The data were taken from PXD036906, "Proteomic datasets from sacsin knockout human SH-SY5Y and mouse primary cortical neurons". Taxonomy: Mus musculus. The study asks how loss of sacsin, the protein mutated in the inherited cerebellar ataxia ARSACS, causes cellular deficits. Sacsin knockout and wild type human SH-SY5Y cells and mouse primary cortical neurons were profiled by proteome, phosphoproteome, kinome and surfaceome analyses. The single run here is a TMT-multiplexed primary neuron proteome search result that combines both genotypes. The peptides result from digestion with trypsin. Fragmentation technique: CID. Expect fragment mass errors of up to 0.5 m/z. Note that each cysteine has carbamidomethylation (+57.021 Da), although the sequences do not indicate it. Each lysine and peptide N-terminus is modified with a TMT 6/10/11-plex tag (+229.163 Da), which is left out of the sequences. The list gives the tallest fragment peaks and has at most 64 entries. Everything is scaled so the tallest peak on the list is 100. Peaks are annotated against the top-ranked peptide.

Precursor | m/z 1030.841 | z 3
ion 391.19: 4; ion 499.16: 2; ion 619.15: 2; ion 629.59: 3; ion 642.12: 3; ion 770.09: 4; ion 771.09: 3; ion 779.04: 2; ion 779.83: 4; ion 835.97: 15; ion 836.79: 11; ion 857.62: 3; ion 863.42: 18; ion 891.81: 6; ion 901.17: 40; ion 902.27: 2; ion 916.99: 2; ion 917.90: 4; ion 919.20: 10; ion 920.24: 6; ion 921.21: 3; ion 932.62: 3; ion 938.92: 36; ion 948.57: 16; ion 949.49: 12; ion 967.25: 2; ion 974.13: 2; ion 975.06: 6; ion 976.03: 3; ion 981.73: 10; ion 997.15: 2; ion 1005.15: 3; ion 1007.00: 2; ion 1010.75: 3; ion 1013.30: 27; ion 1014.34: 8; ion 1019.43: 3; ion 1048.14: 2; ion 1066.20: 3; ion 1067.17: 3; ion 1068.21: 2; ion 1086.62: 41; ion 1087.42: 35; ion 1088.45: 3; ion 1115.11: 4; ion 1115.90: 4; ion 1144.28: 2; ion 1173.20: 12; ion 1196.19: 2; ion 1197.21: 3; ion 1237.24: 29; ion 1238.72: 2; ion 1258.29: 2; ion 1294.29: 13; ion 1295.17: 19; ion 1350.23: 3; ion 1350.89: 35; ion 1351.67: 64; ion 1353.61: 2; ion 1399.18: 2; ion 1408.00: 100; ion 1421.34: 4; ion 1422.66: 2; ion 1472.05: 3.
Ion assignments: 391.19 (y3); 919.20 (y8); 948.57 (b15^2); 1013.30 (b16^2); 1086.62 (b17^2); 1115.11 (b18^2); 1294.29 (b21^2); 1350.89 (b22^2); 835.97 (y14^2 or b13^2); 920.24 (y8 isotope)
Sequence: EGPEGANLFIYHLPQEFGDQDILQM (possible) or EGPEGANLFIYHLPQEFGDQDLLQM (unlikely)
I/L variants: identical fragment masses.